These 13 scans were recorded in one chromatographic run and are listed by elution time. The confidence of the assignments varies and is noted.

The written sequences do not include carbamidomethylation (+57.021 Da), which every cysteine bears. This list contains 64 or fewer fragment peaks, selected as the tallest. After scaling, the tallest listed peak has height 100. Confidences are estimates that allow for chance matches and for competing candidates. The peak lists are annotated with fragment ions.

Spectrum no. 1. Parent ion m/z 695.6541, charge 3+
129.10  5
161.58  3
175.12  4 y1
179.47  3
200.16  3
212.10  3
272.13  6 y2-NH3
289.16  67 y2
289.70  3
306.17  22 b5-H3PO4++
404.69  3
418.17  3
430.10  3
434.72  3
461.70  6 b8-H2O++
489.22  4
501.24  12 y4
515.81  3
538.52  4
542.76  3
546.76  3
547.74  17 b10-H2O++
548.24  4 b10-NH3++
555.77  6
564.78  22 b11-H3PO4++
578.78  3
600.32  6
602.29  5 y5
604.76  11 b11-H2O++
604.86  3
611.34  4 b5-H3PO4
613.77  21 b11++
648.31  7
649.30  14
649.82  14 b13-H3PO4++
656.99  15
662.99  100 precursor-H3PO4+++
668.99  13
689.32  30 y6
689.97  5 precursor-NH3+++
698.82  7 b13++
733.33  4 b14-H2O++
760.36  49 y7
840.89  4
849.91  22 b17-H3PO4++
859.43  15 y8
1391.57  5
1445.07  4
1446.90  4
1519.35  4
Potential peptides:
- TRRQS(ph)SGSATNVASTPDNR (weak)
- T(ph)RRQSSGSATNVASTPDNR (very weak)

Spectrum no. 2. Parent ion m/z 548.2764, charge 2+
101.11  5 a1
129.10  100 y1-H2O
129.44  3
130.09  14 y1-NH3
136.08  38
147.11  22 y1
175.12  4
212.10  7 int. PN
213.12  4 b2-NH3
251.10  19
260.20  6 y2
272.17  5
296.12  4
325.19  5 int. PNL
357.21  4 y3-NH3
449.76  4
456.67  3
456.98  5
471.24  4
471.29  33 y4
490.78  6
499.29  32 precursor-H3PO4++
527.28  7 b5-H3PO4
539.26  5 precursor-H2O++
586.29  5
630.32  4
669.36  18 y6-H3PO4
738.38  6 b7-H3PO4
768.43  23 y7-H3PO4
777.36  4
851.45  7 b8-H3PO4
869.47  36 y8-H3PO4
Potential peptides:
- KTVS(ph)EPNLK (very strong)
Species: Homo sapiens; Order not fixed by the main ion series: K1-E5, P6-N7

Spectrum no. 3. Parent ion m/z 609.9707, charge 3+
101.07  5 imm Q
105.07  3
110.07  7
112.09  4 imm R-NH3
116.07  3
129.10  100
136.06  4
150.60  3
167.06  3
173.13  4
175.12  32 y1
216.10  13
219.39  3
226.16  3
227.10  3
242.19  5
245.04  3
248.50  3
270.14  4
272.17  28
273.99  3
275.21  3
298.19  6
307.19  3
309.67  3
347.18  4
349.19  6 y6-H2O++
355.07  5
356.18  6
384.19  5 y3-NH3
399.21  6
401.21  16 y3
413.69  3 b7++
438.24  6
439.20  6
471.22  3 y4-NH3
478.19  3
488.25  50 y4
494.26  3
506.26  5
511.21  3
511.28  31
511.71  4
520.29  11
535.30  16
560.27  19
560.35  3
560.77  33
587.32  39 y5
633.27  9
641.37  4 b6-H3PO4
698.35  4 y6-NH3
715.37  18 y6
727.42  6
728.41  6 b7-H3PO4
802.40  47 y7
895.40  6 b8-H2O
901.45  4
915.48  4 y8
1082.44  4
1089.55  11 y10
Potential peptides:
- RKTS(ph)SVSSISQVSPER (weak)
- RKTSS(ph)VSSISQVSPER (very weak)
- RKT(ph)SSVSSISQVSPER (very weak)
Species: Homo sapiens

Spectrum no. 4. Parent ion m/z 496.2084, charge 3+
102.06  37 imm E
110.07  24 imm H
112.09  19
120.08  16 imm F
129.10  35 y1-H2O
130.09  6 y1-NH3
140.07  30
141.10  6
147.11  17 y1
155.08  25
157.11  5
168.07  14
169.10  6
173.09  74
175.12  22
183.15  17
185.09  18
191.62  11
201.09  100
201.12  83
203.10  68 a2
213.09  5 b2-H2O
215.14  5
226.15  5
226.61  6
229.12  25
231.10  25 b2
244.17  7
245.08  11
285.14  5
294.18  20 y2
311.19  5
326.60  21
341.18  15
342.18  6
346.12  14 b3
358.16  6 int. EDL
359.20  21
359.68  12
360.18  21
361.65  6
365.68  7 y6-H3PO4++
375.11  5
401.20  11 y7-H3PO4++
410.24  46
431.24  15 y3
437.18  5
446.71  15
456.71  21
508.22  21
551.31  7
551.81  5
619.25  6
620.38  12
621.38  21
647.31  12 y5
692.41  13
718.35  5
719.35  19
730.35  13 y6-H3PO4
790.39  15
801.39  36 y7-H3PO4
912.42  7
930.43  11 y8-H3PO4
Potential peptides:
- TEDLEAT(ph)SEHFK (strong)
Species: Homo sapiens; Order not fixed by the main ion series: T1-E2, L4-T7, S8-E9

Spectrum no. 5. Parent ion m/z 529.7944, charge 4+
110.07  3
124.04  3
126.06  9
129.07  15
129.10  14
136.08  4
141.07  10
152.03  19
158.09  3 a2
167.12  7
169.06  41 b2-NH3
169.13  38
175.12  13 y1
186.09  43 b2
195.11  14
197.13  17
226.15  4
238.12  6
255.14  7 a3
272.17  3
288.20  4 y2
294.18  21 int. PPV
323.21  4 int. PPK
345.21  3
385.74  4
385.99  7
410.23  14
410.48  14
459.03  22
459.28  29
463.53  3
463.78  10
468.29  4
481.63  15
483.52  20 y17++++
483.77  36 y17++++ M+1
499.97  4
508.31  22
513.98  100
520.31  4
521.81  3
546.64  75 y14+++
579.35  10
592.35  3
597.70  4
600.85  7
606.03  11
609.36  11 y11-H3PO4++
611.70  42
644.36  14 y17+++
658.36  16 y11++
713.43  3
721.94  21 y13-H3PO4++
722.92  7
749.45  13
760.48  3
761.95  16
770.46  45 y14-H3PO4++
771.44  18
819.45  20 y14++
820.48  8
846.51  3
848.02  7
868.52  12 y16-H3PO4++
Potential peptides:
- GQPPVPPKPSIRPRPGS(ph)LR (weak)
- GQPPVPPKPS(ph)IRPRPGSLR (very weak)
Species: Homo sapiens

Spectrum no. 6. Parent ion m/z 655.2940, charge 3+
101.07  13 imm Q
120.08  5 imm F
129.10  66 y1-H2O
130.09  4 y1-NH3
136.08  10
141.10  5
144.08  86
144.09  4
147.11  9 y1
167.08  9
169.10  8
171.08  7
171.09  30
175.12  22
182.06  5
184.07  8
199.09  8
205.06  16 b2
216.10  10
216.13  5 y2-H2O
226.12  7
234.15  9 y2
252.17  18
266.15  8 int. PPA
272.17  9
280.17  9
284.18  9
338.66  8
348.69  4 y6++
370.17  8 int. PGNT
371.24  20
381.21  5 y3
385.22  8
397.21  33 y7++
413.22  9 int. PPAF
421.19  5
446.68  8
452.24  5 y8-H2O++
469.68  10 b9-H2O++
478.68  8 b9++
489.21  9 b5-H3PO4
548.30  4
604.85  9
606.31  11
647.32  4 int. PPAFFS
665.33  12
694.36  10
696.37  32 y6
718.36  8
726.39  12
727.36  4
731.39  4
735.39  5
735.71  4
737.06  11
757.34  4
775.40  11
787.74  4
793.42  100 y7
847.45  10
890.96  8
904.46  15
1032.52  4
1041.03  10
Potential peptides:
- M(ox)GSKS(ph)PGNTSQPPAFFSK (strong)
- M(ox)GS(ph)KSPGNTSQPPAFFSK (very weak)
Species: Homo sapiens; Order not fixed by the main ion series: M1-G2, S3-T9, S10-Q11, P13-F15

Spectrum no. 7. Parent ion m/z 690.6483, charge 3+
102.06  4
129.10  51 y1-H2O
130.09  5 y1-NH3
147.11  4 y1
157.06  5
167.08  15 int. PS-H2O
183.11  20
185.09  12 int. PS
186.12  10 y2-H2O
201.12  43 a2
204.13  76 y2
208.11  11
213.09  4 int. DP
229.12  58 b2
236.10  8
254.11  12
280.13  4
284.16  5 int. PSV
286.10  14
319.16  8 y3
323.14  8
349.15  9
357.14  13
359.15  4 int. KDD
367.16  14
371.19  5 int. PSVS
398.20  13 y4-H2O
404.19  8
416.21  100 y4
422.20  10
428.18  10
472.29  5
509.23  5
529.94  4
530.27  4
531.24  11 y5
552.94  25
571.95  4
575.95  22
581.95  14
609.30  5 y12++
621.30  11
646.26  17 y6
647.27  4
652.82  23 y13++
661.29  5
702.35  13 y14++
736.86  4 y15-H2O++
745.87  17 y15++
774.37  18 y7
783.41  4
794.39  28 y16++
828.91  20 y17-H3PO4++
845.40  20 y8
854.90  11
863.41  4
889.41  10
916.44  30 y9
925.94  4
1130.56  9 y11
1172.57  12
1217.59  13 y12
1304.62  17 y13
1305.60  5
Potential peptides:
- LDSS(ph)PSVSSTLAAKDDPDGK (strong)
Species: Homo sapiens; Order not fixed by the main ion series: L1-D2, S3-S4, T10-L11

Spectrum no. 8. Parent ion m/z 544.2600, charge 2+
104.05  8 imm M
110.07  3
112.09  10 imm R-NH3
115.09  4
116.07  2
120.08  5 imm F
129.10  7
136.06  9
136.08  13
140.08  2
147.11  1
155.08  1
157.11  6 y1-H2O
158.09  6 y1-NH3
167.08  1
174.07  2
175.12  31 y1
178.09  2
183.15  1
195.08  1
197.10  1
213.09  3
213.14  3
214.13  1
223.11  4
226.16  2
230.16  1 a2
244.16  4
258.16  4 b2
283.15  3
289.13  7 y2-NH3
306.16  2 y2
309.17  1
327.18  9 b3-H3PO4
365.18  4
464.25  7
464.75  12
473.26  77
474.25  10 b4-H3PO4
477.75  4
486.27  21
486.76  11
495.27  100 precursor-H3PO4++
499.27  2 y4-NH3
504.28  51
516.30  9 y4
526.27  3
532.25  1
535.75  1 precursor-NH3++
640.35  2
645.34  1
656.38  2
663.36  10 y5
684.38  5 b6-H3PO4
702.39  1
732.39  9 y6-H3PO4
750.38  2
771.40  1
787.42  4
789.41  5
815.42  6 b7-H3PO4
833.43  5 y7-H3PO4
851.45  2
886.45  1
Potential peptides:
- RTS(ph)FPLMR (strong)
Species: Homo sapiens; Order not fixed by the main ion series: R1-T2, P5-L6

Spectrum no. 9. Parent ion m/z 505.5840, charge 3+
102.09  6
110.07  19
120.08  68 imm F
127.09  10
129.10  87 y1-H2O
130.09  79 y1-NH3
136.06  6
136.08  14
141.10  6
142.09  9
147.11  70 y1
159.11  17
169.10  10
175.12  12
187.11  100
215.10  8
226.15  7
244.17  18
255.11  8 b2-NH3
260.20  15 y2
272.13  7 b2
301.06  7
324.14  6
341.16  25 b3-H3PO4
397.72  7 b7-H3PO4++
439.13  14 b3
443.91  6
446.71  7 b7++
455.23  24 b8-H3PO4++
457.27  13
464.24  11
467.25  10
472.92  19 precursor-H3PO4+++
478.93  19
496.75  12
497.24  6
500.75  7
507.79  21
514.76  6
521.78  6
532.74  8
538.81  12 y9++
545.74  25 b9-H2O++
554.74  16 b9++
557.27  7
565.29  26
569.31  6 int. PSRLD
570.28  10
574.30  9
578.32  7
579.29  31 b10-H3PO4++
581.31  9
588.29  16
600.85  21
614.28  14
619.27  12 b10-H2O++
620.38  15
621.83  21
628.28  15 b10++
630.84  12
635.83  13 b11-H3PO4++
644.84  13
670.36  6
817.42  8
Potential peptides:
- DRS(ph)PSRLDTFLK (very strong)
Species: Homo sapiens; Order not fixed by the main ion series: D1-R2, P4-L7, D8-T9

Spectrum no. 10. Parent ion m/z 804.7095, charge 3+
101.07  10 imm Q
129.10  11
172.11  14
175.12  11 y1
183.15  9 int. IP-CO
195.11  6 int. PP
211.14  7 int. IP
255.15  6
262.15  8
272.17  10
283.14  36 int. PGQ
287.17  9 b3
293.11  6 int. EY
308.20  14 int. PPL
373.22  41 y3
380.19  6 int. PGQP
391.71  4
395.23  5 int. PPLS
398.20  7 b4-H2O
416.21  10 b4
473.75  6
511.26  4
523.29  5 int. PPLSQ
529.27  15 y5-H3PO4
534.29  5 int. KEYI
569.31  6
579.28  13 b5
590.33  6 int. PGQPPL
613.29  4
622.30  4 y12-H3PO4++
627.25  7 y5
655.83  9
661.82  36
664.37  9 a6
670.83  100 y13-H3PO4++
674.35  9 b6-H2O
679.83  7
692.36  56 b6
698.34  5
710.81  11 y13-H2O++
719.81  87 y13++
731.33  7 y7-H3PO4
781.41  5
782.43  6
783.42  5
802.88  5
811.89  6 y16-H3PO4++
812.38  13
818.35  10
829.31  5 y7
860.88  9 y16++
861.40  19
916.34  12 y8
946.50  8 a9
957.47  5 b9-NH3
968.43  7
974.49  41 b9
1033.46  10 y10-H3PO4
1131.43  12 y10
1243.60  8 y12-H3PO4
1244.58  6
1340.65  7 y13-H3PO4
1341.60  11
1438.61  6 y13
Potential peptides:
- TGKEYIPGQPPLSQSSDSS(ph)PTR (moderate)
- TGKEYIPGQPPLSQSSDS(ph)SPTR (very weak)
Species: Homo sapiens

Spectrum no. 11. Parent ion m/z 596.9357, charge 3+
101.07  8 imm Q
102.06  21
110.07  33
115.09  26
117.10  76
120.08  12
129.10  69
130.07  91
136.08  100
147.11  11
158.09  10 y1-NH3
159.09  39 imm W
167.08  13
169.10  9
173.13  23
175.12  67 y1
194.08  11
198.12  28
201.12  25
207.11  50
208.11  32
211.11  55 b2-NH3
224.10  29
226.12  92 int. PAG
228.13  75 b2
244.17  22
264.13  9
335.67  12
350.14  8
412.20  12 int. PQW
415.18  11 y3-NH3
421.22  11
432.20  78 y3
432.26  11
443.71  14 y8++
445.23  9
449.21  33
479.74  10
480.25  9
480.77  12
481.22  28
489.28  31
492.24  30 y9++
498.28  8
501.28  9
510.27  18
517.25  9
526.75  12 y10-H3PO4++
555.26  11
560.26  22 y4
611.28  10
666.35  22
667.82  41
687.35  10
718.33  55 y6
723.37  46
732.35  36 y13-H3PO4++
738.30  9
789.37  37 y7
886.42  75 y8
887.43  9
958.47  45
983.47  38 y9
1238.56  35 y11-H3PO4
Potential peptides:
- VQPQWS(ph)PPAGTQPCR (very strong)
Species: Homo sapiens; Order not fixed by the main ion series: V1-Q2, P3-S6, G10-T11, P13-C14

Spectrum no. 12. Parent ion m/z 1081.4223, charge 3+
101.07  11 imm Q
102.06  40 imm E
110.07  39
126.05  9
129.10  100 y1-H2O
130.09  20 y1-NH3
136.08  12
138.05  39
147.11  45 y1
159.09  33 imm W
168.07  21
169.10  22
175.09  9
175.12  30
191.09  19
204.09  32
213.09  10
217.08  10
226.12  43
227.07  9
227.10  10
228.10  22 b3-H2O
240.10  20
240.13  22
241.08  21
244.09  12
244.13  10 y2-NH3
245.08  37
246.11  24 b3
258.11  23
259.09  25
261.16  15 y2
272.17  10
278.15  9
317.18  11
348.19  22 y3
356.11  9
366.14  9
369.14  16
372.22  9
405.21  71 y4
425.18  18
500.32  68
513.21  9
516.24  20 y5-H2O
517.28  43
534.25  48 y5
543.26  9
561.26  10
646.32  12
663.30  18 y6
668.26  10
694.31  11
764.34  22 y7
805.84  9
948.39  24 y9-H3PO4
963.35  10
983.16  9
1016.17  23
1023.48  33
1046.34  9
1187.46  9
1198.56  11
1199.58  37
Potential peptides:
- STGVSFWTQDSDENEQEQQS(ph)DTEEGSNK (strong)
Species: Homo sapiens; Order not fixed by the main ion series: S1-G3, V4-D21

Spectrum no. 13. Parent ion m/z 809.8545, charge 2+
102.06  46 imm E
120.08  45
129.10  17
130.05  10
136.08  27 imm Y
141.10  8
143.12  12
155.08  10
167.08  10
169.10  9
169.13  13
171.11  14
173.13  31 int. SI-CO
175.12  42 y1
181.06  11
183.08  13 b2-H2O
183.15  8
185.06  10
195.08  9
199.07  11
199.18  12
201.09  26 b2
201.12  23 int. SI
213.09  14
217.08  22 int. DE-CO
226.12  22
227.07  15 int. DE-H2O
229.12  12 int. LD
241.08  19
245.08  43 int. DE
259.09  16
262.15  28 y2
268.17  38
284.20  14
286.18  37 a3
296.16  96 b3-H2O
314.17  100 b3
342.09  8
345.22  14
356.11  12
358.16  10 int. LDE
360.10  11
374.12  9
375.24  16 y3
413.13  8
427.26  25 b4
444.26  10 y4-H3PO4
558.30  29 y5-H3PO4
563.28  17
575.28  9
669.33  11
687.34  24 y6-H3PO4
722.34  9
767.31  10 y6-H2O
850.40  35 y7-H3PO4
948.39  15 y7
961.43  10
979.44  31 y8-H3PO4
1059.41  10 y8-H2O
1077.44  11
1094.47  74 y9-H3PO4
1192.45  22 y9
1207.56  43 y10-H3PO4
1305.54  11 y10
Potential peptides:
- (ac)-ASILDEYENS(ph)LSR (very strong)
Species: Homo sapiens; Order not fixed by the main ion series: A1-S2, D5-E6, Y7-S10

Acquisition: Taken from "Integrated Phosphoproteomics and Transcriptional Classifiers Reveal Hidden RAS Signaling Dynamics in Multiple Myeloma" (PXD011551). Sample: Homo sapiens. Phosphoproteomics of human multiple myeloma cell lines to study RAS-related signaling. Here two lines, MM.1S and AMO-1, are profiled in three biological replicates each, label-free. Sample details: health: multiple myeloma; strain: AMO-1; extract: phosphopeptide enrichment (Fe3+-IMAC). For digestion, trypsin was used. Instrument = Q Exactive Plus; fragmentation = HCD.